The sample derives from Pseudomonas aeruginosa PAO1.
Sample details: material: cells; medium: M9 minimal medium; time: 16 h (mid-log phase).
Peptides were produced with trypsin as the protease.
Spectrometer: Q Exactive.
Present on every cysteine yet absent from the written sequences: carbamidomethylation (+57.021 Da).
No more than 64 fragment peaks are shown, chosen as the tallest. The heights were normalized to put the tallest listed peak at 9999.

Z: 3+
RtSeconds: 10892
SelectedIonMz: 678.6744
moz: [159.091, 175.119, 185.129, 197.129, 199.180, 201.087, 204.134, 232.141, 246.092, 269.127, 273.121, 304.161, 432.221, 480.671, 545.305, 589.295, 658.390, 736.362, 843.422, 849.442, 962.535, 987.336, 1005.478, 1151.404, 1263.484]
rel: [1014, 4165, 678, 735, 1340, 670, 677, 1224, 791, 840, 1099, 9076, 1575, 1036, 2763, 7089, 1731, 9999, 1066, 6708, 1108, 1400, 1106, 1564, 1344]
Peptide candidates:
1. GASGQALQNMNILFGLDER | 0.90
PTMs: none | Calculated monoisotopic mass: 2033.0000 Da | Precursor mass error: +0.7 ppm | Intensity explained: 67% | Backbone bonds with an ion: 7 of 18 | Taxon: Pseudomonas aeruginosa | Observed mass: 2033.001 Da | Stretches of unproven order: G1-G4, Q5-N11, G15-D17
Annotated peaks:
175.119	y1
185.129	int AL
246.092	int NM
273.121	b4
304.161	y2
589.295	y5
736.362	y6
849.442	y7
962.535	y8